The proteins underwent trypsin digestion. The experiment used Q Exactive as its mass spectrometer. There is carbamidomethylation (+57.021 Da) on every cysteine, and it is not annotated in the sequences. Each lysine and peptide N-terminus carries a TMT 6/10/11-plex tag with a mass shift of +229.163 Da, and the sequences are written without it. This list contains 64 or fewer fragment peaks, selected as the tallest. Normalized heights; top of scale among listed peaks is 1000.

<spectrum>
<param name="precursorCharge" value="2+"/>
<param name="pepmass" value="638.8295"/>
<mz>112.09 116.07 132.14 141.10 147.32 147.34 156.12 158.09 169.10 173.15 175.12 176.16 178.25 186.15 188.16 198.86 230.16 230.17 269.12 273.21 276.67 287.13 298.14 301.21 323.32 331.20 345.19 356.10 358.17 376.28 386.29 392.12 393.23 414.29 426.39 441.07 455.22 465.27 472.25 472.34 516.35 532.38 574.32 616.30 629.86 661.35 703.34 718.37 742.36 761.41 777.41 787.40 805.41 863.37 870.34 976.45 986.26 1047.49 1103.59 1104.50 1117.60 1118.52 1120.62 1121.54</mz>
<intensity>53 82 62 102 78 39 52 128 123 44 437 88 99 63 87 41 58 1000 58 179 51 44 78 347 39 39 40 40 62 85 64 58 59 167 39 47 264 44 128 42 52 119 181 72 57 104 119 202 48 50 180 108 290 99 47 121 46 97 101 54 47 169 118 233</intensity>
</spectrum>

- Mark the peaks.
  immonium R-NH3 at 112.09, PA-CO internal at 141.10, y1-NH3 at 158.09, PA internal at 169.10, y1 at 175.12, intact tag at 230.17, a1 at 273.21, y2-NH3 at 287.13, PAE internal at 298.14, b1 at 301.21, y3-NH3 at 358.17, a2 at 386.29, CSGS internal at 392.12, b2 at 414.29, y4-NH3 at 455.22, y4 at 472.25, b3 at 574.32, y6 at 616.30, b4 at 661.35, y7 at 703.34, b5 at 718.37, a6 at 777.41, b6-H2O at 787.40, b6 at 805.41, y8 at 863.37, y9 at 976.45

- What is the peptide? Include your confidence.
  ALCSGSPAER (99%)

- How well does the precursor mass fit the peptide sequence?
  The computed m/z is 638.8295; the error is therefore 0.0 ppm.

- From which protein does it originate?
  Thymidine phosphorylase (TYMP, P19971), residues 359 to 368.